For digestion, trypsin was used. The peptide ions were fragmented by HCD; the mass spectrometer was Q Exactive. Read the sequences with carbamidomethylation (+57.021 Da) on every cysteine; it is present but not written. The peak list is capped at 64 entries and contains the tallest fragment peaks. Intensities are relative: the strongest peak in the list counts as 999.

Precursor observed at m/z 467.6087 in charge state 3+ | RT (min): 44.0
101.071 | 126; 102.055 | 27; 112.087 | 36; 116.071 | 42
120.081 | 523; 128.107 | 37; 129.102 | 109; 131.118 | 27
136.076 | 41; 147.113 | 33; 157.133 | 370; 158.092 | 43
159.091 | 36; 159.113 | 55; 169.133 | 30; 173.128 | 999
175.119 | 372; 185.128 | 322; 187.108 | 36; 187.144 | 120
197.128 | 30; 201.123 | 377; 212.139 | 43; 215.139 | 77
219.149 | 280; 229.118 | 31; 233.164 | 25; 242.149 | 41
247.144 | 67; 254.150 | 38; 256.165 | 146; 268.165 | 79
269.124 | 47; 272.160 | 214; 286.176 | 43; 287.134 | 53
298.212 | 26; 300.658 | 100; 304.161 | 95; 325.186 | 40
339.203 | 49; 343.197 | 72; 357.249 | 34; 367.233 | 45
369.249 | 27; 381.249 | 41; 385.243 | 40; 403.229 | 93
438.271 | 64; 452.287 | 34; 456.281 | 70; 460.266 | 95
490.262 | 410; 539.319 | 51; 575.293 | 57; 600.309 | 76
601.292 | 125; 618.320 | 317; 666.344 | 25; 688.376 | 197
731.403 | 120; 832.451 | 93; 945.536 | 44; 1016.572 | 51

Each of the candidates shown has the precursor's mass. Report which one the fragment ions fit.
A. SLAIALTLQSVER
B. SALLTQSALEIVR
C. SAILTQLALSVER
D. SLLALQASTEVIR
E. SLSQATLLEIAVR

A, SLAIALTLQSVER. The number of matched b and y ions is 13 for A, 4 for B, 7 for C, 4 for D and 2 for E.

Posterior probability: 0.99
Annotation: 173.128 (a(2)), 490.262 (y(4)), 201.123 (b(2)), 175.119 (y(1)), 157.133 (internal LA-28), 185.128 (internal LA), 618.320 (y(5)), 272.160 (b(3)), 256.165 (internal AIA), 101.071 (imm. Q), 601.292 (y(5)-17), 187.144 (internal LT-28), 731.403 (y(6)), 300.658 (y(5)-18^2+), 304.161 (y(2)), 403.229 (y(3)), 832.451 (y(7)), 268.165 (internal ALT-18), 215.139 (internal LT), 600.309 (y(5)-18), 343.197 (internal TLQ), 456.281 (b(5)), 438.271 (b(5)-18), 159.113 (internal SV-28), 287.134 (y(2)-17), 1016.572 (y(9)), 367.233 (b(4)-18), 945.536 (y(8)), 158.092 (y(1)-17), 286.176 (internal ALT), 242.149 (internal LQ), 325.186 (internal TLQ-18), 385.243 (b(4)), 254.150 (b(3)-18), 187.108 (internal SV), 112.087 (imm. R-17), 357.249 (a(4)), 229.118 (internal VE), 197.128 (internal LT-18), 102.055 (imm. E), 369.249 (internal LAIA), 298.212 (internal LAI)